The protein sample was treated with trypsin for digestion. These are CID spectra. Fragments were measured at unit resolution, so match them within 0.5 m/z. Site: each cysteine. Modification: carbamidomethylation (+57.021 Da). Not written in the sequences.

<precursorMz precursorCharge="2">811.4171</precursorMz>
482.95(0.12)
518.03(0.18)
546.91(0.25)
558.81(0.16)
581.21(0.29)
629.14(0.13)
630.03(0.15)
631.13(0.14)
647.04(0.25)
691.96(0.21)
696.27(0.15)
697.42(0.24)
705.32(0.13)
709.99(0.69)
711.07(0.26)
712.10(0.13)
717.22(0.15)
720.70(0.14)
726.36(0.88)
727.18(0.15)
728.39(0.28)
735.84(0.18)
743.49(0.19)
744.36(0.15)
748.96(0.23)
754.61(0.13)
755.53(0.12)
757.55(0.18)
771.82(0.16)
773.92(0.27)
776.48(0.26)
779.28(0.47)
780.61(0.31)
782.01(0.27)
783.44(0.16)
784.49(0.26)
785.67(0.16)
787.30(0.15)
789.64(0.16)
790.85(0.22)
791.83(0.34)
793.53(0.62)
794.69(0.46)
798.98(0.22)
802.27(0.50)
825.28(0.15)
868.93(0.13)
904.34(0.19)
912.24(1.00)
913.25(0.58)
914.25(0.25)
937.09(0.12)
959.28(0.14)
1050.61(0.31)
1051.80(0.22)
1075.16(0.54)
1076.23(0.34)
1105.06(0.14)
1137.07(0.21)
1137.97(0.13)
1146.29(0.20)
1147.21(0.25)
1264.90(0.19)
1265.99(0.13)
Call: AM[+15.9949]ADAAYPALILETR [0.90]
Chemical formula: C71H116N18O23S
Stretches of unproven order: A1-A5, P8-I11, L12-R15
Fragment ions:
  518.03 y4
  912.24 y8
  1075.16 y9
  1146.29 y10
  546.91 b6
  709.99 b7
  691.96 b7-H2O
  802.27 prec-H2O^2
  711.07 b7 M+1
  913.25 y8 M+1
  1076.23 y9 M+1